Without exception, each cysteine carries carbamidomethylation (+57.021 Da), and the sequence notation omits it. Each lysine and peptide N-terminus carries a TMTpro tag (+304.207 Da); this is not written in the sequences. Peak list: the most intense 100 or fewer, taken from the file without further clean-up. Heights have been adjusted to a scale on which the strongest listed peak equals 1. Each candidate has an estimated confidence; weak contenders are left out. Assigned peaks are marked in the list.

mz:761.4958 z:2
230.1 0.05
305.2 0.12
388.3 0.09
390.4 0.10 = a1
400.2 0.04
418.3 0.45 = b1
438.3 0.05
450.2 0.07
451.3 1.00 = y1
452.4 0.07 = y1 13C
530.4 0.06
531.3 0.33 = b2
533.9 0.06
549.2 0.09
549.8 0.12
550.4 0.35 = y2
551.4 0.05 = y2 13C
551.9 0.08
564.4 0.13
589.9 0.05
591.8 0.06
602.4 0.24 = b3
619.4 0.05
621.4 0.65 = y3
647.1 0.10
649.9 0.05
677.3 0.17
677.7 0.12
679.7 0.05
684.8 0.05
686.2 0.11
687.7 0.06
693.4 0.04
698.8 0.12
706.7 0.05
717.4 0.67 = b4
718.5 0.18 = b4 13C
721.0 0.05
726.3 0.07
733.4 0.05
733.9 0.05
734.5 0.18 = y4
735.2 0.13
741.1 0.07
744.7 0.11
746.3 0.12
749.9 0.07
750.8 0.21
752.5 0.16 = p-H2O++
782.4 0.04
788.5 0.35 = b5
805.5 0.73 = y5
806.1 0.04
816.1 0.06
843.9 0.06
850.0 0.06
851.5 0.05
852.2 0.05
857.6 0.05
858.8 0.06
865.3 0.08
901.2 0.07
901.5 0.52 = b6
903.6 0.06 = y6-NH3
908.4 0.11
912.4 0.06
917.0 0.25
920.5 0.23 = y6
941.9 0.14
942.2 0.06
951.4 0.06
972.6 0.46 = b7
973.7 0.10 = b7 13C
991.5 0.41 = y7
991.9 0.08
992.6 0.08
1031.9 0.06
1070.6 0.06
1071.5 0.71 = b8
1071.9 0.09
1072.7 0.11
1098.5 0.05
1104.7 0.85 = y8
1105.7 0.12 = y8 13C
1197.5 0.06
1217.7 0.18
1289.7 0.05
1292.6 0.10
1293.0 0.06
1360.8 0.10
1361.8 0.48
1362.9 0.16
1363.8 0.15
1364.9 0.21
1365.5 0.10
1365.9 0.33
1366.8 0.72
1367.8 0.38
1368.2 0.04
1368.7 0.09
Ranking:
* LLADALAVK - 0.99
Chemical formula: C58[13C]14H126N12[15N]4O18
Calculated mass: 1520.9787 Da
Matched intensity: 53%
Bond coverage: 8 of 8
Measured neutral mass: 1520.977 Da

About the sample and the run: The sample analysed here came from Streptomyces formicae. The sample: material: whole-cell biomass; medium: SFM agar; time: 5 days growth. Proteins were digested with trypsin. The spectra come from Orbitrap Eclipse, and fragmentation was by CID. The fragment scans are low resolution (about ±0.5 m/z).